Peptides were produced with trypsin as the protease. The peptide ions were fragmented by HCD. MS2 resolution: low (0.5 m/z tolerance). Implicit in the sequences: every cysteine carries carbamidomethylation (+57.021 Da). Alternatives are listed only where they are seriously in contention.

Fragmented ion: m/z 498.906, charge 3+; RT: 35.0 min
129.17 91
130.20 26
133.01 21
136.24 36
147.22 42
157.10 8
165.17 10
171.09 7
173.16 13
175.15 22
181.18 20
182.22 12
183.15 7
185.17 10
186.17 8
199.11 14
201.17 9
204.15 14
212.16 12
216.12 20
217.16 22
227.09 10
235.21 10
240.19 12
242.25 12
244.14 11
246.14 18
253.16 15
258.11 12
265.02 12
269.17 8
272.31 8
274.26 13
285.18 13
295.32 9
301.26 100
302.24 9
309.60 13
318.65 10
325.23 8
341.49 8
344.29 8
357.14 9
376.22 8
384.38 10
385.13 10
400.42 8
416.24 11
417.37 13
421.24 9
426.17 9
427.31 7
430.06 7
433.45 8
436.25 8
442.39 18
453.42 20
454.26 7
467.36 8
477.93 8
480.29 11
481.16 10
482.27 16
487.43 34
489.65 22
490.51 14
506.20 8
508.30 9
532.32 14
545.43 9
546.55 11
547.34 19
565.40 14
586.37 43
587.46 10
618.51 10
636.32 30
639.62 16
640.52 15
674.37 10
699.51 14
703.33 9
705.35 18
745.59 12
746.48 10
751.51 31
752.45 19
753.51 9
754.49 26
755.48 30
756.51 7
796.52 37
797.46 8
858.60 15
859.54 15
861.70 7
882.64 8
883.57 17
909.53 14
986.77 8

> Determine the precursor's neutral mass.
Subtract 1.00728 from the m/z and multiply the result by 3: 1493.696 Da.

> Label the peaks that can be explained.
y(1) 147.22, y(2) 204.15, y(3) 301.26, y(4) 416.24, y(5) 487.43, y(6) 586.37, y(7) 699.51, y(8) 859.54, b(2) 253.16, b(5) 565.40, b(6) 636.32, b(7) 796.52, b(8) 909.53, y(1)-18 129.17, b(5)-18 547.34, y(6) 13C 587.46, b(7) 13C 797.46

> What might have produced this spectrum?
DHPNTACIVADPGK (secure, 99%)

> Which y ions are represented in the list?
y1, y2, y3, y4, y5, y6, y7 and y8.

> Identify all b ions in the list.
b2, b5, b6, b7 and b8.